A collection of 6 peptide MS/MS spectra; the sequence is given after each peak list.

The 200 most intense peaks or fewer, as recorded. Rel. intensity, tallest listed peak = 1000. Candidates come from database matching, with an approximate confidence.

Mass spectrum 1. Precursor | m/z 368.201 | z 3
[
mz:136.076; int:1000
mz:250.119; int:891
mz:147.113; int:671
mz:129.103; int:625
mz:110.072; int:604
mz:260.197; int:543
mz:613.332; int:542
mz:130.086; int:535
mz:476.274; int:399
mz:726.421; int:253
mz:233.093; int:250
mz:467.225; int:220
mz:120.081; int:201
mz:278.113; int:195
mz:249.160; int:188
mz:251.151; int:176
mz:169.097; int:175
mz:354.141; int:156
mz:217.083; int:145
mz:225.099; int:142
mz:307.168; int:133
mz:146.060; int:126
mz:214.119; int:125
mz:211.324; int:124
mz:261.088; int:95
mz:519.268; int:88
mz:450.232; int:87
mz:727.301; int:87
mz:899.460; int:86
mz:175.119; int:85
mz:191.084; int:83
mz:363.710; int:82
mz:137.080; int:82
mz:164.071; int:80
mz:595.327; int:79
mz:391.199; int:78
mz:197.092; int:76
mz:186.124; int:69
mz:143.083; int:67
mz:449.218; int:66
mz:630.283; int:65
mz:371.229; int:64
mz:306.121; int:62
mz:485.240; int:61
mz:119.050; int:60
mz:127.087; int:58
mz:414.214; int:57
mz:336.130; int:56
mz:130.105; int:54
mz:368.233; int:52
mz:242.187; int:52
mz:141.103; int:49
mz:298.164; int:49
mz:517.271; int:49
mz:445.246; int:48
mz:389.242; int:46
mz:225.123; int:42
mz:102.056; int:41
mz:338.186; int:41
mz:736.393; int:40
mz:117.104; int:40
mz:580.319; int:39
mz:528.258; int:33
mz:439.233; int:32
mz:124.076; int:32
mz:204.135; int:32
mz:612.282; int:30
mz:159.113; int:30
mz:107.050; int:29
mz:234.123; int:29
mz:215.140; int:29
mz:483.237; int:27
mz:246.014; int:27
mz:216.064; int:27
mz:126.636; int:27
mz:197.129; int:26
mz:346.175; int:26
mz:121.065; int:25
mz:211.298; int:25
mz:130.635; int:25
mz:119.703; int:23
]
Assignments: 147.113: y1, 260.197: y2, 389.242: y3, 476.274: y4, 613.332: y5, 307.168: y5²⁺, 726.421: y6, 363.710: y6²⁺, 445.246: y7²⁺, 214.119: b2, 129.103: y1-H2O, 130.086: y1-NH3, 242.187: y2-H2O, 371.229: y3-H2O, 595.327: y5-H2O, 298.164: y5-H2O²⁺, 197.092: b2-NH3, 186.124: a2, 217.083: internal-SE, 225.099: internal-HS, 250.119: internal-NY-CO, 251.151: internal-LH, 278.113: internal-NY, 336.130: internal-HSE-H2O, 354.141: internal-HSE, 391.199: internal-NYL, 414.214: internal-YLH, 467.225: internal-LHSE, 528.258: internal-NYLH, 102.056: imm. E, 110.072: imm. H, 136.076: imm. Y, 130.105: y1-H2O 13C, 137.080: imm. Y 13C
Proposed peptides:
1) VNYLHSEIK (confidence 99%)

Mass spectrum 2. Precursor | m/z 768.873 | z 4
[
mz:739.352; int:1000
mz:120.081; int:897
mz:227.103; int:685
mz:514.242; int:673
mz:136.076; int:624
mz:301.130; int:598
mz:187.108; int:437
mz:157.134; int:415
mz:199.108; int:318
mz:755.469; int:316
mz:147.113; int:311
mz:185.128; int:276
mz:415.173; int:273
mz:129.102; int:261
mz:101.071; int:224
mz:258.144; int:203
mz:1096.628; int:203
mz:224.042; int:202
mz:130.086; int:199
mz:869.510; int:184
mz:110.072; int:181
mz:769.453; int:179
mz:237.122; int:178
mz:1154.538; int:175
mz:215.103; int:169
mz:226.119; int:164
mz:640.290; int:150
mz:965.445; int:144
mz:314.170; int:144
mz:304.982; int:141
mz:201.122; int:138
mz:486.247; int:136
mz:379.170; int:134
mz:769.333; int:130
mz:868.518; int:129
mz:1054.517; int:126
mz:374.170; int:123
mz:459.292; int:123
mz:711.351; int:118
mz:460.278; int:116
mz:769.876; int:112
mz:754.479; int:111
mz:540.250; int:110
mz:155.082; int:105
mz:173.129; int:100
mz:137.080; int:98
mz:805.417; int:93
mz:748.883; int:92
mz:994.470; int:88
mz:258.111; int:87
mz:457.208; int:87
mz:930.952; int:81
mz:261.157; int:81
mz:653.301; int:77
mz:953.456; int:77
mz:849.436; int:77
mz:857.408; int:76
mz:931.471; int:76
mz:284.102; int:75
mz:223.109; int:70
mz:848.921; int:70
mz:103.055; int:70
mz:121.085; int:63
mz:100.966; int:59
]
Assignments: 147.113: y1, 1154.538: y9, 805.417: y13²⁺, 848.921: y14²⁺, 1054.517: y17²⁺, 301.130: b2, 415.173: b3, 514.242: b4, 739.352: b7, 965.445: b9, 129.102: y1-H2O, 130.086: y1-NH3, 258.144: y2-NH3, 486.247: a4, 155.082: internal-PG, 173.129: internal-SI-CO, 199.108: internal-PE-CO, 201.122: internal-SI, 226.119: internal-PGA, 227.103: internal-PE, 374.170: internal-PEF, 101.071: imm. Q, 110.072: imm. H, 120.081: imm. F, 136.076: imm. Y, 121.085: imm. F 13C, 137.080: imm. Y 13C
Proposed peptides:
1) YHNVPGAPEFTYSIQTIDQSRETYQK (confidence 90%)

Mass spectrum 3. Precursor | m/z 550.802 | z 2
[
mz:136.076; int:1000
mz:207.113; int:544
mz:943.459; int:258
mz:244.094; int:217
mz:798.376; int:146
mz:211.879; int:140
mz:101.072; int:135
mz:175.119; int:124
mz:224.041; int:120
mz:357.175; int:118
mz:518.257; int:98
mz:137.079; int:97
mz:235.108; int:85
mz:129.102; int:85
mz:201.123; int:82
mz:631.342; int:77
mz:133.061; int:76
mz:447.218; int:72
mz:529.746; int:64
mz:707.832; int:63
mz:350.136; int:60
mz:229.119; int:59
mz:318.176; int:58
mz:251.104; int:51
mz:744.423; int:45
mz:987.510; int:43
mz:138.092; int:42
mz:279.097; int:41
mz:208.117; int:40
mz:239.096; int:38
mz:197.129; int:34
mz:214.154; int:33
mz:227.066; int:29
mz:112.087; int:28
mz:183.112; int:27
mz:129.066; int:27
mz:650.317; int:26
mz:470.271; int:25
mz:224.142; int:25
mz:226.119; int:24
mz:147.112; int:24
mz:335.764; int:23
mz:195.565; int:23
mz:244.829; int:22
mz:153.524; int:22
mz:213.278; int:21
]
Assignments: 147.112: y1, 318.176: y3, 447.218: y4, 518.257: y5, 631.342: y6, 744.423: y7, 987.510: y9, 229.119: b2, 357.175: b3, 129.102: y1-H2O, 201.123: a2, 101.072: imm. Q
Proposed peptides:
1) IDQLIAEGNK (confidence 99%)

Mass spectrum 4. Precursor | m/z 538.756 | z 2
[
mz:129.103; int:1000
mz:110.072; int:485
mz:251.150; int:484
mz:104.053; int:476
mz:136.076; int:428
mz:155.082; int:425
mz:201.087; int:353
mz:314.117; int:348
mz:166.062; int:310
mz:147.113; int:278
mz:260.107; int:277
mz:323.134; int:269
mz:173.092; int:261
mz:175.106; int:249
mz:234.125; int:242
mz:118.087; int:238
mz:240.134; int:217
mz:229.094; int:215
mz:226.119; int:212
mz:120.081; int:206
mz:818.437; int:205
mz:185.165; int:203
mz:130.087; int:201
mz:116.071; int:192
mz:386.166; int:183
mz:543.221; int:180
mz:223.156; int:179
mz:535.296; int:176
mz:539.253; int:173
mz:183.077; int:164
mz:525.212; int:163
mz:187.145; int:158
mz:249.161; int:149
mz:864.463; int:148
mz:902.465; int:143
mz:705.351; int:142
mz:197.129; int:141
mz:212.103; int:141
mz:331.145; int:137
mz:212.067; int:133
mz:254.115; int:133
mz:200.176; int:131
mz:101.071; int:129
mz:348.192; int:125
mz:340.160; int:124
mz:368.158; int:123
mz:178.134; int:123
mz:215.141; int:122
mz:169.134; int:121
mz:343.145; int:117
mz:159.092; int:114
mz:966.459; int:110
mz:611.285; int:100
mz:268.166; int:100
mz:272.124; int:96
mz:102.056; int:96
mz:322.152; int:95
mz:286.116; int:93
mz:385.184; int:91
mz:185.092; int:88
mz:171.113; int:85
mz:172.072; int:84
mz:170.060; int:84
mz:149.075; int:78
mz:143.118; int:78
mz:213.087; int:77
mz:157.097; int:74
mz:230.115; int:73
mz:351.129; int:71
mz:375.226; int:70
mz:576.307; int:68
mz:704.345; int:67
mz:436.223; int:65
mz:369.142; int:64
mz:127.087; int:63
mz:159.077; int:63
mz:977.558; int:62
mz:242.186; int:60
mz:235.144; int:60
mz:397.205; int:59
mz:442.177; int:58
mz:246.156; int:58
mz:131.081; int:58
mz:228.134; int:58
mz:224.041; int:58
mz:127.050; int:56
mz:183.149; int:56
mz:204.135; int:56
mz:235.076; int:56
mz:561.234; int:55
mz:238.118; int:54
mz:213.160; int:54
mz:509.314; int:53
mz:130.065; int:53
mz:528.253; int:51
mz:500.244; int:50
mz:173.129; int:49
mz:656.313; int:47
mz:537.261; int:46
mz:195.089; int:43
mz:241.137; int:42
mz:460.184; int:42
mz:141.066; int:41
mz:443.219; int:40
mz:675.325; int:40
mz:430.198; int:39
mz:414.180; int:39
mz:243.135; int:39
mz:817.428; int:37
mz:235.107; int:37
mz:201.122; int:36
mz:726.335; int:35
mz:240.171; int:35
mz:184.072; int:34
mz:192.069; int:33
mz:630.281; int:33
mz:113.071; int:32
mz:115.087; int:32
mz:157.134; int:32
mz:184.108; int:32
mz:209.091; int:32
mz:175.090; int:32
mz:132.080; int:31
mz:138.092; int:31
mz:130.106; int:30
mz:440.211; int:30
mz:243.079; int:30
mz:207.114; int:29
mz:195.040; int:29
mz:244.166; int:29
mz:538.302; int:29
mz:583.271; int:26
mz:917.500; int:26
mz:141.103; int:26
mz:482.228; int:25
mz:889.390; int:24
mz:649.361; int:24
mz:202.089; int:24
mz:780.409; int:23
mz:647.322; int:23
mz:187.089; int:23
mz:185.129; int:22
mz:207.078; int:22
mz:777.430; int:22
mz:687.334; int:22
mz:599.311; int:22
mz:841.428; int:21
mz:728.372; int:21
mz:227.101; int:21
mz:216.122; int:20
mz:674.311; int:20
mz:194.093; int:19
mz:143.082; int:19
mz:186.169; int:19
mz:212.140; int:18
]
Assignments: 118.087: y1, 175.106: y2, 201.087: b2, 460.184: b4, 561.234: b5, 674.311: b6, 157.097: y2-H2O, 272.124: y3-NH3, 385.184: y4-H2O, 386.166: y4-NH3, 599.311: y6-H2O, 183.077: b2-H2O, 314.117: b3-H2O, 442.177: b4-H2O, 543.221: b5-H2O, 656.313: b6-H2O, 102.056: a1, 173.092: a2, 101.071: imm. Q, 104.053: imm. M, 202.089: b2 13C
Proposed peptides:
1) EAMQTINNGV (confidence 99%)

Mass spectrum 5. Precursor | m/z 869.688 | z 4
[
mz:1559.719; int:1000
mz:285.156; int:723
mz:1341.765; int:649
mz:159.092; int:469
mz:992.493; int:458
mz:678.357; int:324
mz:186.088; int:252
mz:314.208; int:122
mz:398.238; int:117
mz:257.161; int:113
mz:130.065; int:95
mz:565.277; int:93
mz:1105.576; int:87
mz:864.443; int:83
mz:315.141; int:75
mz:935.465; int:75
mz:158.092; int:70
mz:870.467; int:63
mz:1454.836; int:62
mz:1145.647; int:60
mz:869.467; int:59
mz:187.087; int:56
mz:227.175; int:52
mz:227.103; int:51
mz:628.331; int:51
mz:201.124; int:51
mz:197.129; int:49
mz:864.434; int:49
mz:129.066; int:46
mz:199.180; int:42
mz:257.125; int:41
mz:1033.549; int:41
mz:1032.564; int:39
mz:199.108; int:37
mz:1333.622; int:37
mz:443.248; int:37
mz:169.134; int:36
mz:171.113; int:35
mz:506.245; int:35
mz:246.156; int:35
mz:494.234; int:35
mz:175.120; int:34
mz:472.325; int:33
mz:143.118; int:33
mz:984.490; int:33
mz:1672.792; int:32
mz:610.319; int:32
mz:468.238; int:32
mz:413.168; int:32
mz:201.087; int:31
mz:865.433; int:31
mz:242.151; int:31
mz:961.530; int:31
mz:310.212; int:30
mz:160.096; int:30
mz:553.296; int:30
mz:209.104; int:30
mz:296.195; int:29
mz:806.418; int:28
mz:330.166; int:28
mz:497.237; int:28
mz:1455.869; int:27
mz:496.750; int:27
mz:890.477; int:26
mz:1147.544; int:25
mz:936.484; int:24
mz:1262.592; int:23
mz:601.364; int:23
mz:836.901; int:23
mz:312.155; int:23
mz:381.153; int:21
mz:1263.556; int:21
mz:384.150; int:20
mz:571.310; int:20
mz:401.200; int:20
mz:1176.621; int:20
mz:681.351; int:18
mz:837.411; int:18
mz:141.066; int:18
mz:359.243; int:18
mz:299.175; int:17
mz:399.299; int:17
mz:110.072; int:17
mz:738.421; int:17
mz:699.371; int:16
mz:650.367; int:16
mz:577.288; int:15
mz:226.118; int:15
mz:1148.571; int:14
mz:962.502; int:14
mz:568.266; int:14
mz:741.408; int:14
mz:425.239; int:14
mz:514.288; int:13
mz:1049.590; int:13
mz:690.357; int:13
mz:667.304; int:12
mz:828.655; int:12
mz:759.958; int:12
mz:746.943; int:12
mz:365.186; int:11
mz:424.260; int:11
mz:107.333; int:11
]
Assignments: 175.120: y1, 246.156: y2, 359.243: y3, 472.325: y4, 601.364: y5, 738.421: y6, 984.490: y8, 1147.544: y9, 1262.592: y10, 1333.622: y11, 667.304: y11²⁺, 1559.719: y13, 1672.792: y14, 836.901: y14²⁺, 209.104: b2, 381.153: b4, 494.234: b5, 565.277: b6, 678.357: b7, 864.434: b8, 935.465: b9, 468.238: b9²⁺, 992.493: b10, 496.750: b10²⁺, 1105.576: b11, 553.296: b11²⁺, 1176.621: b12, 681.351: b15²⁺, 158.092: y1-NH3, 129.066: internal-AG, 143.118: internal-GL-CO, 171.113: internal-GL, 186.088: internal-AGG, 199.108: internal-PE-CO, 199.180: internal-IL-CO, 201.087: internal-AE, 201.124: internal-SI, 227.103: internal-PE, 227.175: internal-IL, 242.151: internal-AGL, 257.125: internal-AGGA, 296.195: internal-SIL-H2O, 312.155: internal-ESI-H2O, 314.208: internal-SIL, 330.166: internal-ESI, 401.200: internal-AESI, 413.168: internal-PEAD, 443.248: internal-ESIL, 110.072: imm. H, 159.092: imm. W, 160.096: imm. W 13C, 865.433: b8 13C
Proposed peptides:
1) HAGDIALWAGLAGGAESILIPEADYDMHEIIAR (confidence 99%)

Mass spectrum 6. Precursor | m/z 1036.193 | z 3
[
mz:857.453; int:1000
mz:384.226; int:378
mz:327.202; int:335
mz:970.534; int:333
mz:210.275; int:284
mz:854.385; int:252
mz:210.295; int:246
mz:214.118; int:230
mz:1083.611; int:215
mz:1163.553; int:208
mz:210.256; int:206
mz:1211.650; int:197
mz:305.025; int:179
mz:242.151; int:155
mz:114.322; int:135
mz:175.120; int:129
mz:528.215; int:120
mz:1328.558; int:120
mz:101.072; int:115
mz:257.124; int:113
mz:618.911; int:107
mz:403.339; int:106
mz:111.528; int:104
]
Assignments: 175.120: y1, 857.453: y7, 970.534: y8, 1083.611: y9, 1211.650: y10, 528.215: b4, 1328.558: b11, 101.072: a1, 214.118: internal-NV, 242.151: internal-QI, 257.124: internal-QQ, 327.202: internal-INV
Proposed peptides:
1) QDFHMPIDSEQQINVIQIIPNQLETR (confidence 90%)

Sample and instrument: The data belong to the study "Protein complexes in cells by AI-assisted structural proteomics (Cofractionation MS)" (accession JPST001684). Species: Bacillus subtilis subsp. subtilis str. 168. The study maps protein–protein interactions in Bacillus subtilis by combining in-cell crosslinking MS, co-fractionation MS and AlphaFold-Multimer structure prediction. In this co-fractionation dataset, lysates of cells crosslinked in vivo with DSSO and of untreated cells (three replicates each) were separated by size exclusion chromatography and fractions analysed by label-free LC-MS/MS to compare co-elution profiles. Proteolysis was carried out with trypsin. Tandem mass spectra were obtained on Q Exactive.